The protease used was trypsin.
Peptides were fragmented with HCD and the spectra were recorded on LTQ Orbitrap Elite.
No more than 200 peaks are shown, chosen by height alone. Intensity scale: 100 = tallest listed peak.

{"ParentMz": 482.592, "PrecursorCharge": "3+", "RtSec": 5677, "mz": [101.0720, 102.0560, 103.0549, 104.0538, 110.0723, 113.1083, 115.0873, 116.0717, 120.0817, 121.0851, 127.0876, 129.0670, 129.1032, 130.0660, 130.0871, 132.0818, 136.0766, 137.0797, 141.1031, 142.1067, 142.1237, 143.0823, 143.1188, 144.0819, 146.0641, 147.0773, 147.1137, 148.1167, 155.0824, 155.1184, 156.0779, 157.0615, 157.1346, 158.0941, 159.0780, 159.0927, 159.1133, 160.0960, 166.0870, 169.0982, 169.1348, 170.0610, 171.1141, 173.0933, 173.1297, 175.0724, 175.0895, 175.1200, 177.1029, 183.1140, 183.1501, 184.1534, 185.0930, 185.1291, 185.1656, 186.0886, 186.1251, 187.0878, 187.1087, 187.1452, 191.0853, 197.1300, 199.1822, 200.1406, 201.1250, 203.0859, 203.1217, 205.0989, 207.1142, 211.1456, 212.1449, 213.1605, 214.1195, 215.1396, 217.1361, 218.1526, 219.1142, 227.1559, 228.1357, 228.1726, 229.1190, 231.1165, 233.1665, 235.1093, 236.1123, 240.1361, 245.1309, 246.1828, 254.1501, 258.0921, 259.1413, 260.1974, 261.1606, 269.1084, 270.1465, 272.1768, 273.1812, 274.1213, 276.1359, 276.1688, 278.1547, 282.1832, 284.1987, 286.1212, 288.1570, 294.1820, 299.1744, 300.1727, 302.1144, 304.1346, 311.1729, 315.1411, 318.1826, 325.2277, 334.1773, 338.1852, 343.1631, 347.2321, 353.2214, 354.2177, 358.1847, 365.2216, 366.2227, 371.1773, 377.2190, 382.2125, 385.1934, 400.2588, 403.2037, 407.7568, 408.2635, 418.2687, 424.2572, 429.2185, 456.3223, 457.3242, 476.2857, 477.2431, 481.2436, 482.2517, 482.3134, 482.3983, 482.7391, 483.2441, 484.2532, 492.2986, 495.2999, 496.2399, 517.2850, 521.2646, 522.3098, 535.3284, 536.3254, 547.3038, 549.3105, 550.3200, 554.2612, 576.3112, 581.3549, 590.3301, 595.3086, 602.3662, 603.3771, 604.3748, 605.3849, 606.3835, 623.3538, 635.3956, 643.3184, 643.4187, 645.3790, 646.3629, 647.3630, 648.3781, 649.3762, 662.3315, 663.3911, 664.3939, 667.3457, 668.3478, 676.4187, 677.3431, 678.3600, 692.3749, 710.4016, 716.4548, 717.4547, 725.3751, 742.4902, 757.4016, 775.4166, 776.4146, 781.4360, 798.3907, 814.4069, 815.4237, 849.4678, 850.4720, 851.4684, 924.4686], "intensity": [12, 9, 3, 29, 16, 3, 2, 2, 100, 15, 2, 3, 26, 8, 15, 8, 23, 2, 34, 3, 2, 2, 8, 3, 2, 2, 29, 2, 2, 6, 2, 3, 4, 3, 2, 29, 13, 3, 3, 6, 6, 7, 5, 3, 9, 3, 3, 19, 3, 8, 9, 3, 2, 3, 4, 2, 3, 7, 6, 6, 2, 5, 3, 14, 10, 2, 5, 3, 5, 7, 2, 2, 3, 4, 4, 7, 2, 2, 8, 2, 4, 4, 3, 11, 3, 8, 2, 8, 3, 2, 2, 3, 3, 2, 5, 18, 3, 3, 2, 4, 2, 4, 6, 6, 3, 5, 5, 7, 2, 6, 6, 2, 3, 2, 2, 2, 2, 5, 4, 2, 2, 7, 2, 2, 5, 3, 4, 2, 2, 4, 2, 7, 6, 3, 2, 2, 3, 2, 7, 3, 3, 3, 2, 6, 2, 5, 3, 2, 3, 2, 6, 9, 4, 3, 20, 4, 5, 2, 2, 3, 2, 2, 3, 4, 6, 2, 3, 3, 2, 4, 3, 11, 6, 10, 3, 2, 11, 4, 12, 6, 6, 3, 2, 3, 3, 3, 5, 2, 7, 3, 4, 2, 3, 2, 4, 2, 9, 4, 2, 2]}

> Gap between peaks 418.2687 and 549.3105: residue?
A difference of 131.0418 is observed; it matches methionine (M), residue mass 131.0405.

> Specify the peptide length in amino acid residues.
The peptide is 15 residues long.

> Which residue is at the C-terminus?
It is lysine (K).

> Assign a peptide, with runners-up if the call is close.
LPAAAAGDMVMATVK (prob. 99%)

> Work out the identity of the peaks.
y1 147.1137 | y2 246.1828 | y3 347.2321 | y4 418.2687 | y5 549.3105 | y6 648.3781 | b2 211.1456 | b3 282.1832 | b4 353.2214 | b5 424.2572 | b6 495.2999 | b8 667.3457 | b9 798.3907 | y1-H2O 129.1032 | y1-NH3 130.0871 | y2-H2O 228.1726 | y4-H2O 400.2588 | y4-NH3++ 201.1250 | a2 183.1501 | a4 325.2277 | AAA internal 214.1195 | PAA internal 240.1361 | MAT internal 304.1346 | PAAA internal 311.1729 | PAAAA internal 382.2125 | VMAT internal 403.2037 | imm. M 104.0538 | y1 M+1 148.1167 | a2 M+1 184.1534 | y6 M+1 649.3762 | b8 M+1 668.3478
Likely co-fragmented peptide: IWQGLFAK/2 at m/z 481.78, with y2 218.1526 | b2 300.1727 | y3 365.2216 | y5 535.3284 | y6 663.3911 | y7 849.4678